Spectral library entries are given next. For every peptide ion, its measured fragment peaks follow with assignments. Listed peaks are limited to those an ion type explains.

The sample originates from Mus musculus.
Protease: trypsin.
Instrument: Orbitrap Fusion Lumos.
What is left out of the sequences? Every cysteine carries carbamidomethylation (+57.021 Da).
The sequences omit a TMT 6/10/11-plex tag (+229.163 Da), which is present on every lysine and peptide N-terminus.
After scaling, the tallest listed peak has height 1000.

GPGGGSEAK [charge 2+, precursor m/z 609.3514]
230.171 (I=1000) cleaved tag
259.197 (I=87) a1
287.193 (I=263) b1
376.277 (I=206) y1
441.264 (I=51) b3
447.314 (I=151) y2
498.288 (I=51) b4
558.348 (I=68) y3-H2O
642.343 (I=69) b6
663.387 (I=59) y4
743.391 (I=97) a7
771.386 (I=162) b7
777.432 (I=62) y6
834.457 (I=96) y7
842.424 (I=61) b8
931.506 (I=202) y8
Est. probability: 99%

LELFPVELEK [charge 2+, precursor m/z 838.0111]
120.081 (I=81) imm. F
169.134 (I=84) int(PV-CO)
197.129 (I=92) int(PV)
215.139 (I=43) int(EL-CO)
230.171 (I=1000) cleaved tag
243.134 (I=43) int(EL)
315.260 (I=231) a1
326.172 (I=123) int(PVE)
343.255 (I=247) b1
376.276 (I=340) y1
439.255 (I=62) int(PVEL)
444.303 (I=215) a2
472.297 (I=965) b2
487.308 (I=25) y2-H2O
505.319 (I=160) y2
557.387 (I=178) a3
585.382 (I=546) b3
618.403 (I=196) y3
704.455 (I=177) a4
729.434 (I=29) y4-H2O
732.450 (I=325) b4
747.446 (I=118) y4
829.501 (I=27) b5
846.513 (I=55) y5
928.571 (I=48) b6
943.566 (I=352) y6
1057.615 (I=47) b7
1090.635 (I=81) y7
Est. probability: 99%

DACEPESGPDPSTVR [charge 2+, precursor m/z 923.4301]
175.119 (I=253) y1
230.170 (I=249) cleaved tag
268.129 (I=102) int(PST-H2O)
274.188 (I=44) y2
286.140 (I=47) int(PST)
345.197 (I=184) b1
385.207 (I=42) int(PSTV)
388.240 (I=69) a2
416.234 (I=70) b2
541.310 (I=68) y5-H2O
542.291 (I=100) y5-NH3
548.270 (I=154) a3
559.320 (I=1000) y5
576.265 (I=176) b3
677.313 (I=130) a4
705.308 (I=163) b4
1075.458 (I=40) b8
Est. probability: 99%

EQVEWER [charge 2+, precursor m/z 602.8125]
158.093 (I=257) y1-NH3
159.092 (I=410) imm. W
175.119 (I=1000) y1
230.170 (I=667) cleaved tag
287.135 (I=97) y2-NH3
304.162 (I=115) y2
316.129 (I=77) int(EW)
331.218 (I=121) a1
359.213 (I=238) b1
473.214 (I=76) y3-NH3
487.272 (I=484) b2
490.241 (I=264) y3
558.345 (I=163) a3
586.340 (I=331) b3
687.387 (I=159) a4
715.382 (I=738) b4
846.410 (I=168) y6
873.462 (I=94) a5
901.457 (I=133) b5
Est. probability: 99%